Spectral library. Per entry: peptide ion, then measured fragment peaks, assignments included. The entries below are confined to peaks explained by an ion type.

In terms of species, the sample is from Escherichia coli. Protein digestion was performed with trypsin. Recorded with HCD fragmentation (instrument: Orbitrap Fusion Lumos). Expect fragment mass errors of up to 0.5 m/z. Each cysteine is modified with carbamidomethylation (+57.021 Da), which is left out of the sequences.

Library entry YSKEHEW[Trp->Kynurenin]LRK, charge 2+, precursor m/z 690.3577
• 129.2: 1000 <y1-H2O>
• 872.4: 801 <y6>
• 1001.5: 619 <y7>
• 735.4: 460 <y5>
• 1002.5: 372 <y7 isotope>
• 617.5: 370 <b9++>
• 501.5: 364 <y7++>
• 681.6: 353 <precursor-H2O++>
• 437.0: 330 <y6++>
• 606.4: 296 <y4>
• 565.3: 295 <y8++>
• 508.3: 258 <b4>
• 589.3: 212 <y4-NH3>
• 490.3: 204 <b4-H2O>
• 223.2: 191 <a2>
• 855.4: 155 <y6-NH3>
• 736.4: 148 <y5 isotope>
• 645.2: 124 <b5>
• 416.3: 120 <y3>
• 303.3: 119 <y2>
• 1129.5: 114 <y8>
• 379.2: 106 <b3>
• 984.4: 105 <y7-NH3>
Estimated confidence: 90%